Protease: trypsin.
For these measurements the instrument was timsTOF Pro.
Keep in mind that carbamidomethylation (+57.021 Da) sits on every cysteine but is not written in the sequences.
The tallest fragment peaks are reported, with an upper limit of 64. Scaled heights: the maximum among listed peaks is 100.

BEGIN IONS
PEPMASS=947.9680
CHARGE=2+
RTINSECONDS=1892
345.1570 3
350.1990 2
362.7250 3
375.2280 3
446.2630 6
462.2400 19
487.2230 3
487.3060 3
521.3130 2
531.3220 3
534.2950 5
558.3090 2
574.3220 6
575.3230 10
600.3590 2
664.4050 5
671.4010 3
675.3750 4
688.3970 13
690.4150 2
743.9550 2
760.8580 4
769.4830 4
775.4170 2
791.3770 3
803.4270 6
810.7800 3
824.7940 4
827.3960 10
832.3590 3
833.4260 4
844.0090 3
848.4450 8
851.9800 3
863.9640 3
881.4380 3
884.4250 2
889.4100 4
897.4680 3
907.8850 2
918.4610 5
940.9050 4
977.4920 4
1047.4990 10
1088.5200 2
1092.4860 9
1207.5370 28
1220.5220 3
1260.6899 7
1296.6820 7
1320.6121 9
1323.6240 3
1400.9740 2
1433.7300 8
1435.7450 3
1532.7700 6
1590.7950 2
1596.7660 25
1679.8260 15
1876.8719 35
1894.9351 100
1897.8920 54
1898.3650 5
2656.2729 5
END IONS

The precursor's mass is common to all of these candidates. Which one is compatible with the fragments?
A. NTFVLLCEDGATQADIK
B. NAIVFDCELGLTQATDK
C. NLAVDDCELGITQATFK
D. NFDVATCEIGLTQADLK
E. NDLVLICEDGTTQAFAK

Answer: A
Matches among the b and y ions: 17 for A, 3 for B, 1 for C, 4 for D and 1 for E.

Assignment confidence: 99%
Ions assigned: [(1894.9351, "p"), (1207.5370, "y(11)"), (462.2400, "b(4)"), (1679.8260, "y(15)"), (688.3970, "b(6)"), (1047.4990, "y(10)"), (575.3230, "b(5)"), (1320.6121, "y(12)"), (1092.4860, "b(9)"), (848.4450, "b(7)"), (1532.7700, "y(14)"), (803.4270, "y(8)"), (446.2630, "y(4)"), (574.3220, "y(5)"), (918.4610, "y(9)"), (675.3750, "y(6)"), (977.4920, "b(8)"), (375.2280, "y(3)"), (345.1570, "b(3)-H2O")]